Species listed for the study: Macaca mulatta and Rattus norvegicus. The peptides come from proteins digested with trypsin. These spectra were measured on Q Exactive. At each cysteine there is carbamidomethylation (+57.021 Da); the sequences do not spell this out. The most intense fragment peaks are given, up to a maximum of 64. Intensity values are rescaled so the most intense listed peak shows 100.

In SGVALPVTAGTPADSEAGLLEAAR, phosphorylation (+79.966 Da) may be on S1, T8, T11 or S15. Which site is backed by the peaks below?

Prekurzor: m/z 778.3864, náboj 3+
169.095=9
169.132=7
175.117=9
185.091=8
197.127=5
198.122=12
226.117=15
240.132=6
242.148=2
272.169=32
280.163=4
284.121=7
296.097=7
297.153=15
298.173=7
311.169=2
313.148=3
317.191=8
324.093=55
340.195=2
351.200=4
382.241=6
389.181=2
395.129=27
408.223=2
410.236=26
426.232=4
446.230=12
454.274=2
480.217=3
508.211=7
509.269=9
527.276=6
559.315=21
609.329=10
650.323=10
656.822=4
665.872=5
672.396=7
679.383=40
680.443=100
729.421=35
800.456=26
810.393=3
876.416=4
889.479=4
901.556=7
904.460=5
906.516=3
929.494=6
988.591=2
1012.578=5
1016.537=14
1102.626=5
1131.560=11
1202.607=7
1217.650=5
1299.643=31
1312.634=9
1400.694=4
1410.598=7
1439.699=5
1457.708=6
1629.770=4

It is on S1, making the peptide S(ph)GVALPVTAGTPADSEAGLLEAAR. b3 at 324.093, b4 at 395.129 and b5 at 508.211 will fit S1 but will not fit T8. Evidence: b3 at 324.093, b4 at 395.129 and b5 at 508.211. Fits S1. Does not fit T11. Supporting ion data: b3 at 324.093, b4 at 395.129 and y13 at 1299.643. Fit: S1, not S15.

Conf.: 0.99
Peak labels:
  169.095 internal-PA
  169.132 internal-PV-CO
  175.117 y1
  197.127 internal-PV
  226.117 b3-H3PO4
  242.148 internal-AGL
  280.163 y5²⁺
  284.121 internal-PAD
  296.097 a3
  297.153 b4-H3PO4
  298.173 internal-PVT
  317.191 y3
  324.093 b3
  395.129 b4
  410.236 b5-H3PO4
  426.232 internal-PVTAG
  446.230 y4
  480.217 a5
  508.211 b5
  527.276 internal-PVTAGT
  559.315 y5
  650.323 y13²⁺
  672.396 y6
  729.421 y7
  800.456 y8
  876.416 b9
  904.460 y19-H2O²⁺
  929.494 y9
  1016.537 y10
  1131.560 y11
  1202.607 y12
  1299.643 y13
  1400.694 y14
  1439.699 y15-H2O
  1457.708 y15
  1629.770 y17